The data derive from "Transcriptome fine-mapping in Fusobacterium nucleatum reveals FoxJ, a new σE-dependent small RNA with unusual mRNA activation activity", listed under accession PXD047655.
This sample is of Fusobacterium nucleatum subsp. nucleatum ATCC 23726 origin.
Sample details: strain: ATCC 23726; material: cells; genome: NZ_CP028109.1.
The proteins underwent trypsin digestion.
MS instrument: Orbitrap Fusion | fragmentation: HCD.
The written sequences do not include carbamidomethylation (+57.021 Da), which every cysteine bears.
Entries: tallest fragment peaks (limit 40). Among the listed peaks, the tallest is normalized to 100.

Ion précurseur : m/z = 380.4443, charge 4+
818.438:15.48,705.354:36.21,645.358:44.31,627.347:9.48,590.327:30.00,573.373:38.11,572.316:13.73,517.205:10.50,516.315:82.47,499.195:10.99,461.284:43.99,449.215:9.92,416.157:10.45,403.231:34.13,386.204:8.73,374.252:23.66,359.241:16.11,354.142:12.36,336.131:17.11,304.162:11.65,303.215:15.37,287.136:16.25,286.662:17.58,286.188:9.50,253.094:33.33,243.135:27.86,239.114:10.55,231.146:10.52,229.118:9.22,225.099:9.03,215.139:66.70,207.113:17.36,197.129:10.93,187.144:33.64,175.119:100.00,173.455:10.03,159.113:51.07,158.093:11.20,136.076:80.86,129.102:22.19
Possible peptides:
1) AYDHTLLDESAKR (almost certain)
PTMs: none
Formula: C65H103N19O23
Bonds covered: 7 of 12
Species: Fusobacterium nucleatum
Observed mass: 1517.748 Da
Peak assignments: Imm-Y = 136.076, y1-NH3 = 158.093, y1 = 175.119, TL-CO internal = 187.144, TL-H2O internal = 197.129, a2 = 207.113, TL internal = 215.139, DH-CO internal = 225.099, LD internal = 229.118, y4²⁺ = 231.146, HT internal = 239.114, DH internal = 253.094, y2-NH3 = 286.188, y5-H2O²⁺ = 286.662, y2 = 303.215, DHT-H2O internal = 336.131, DHT internal = 354.142, y3 = 374.252, YDH internal = 416.157, y4 = 461.284, YDHT internal = 517.205, y5-H2O = 572.316, y5 = 590.327, y6 = 705.354, y7 = 818.438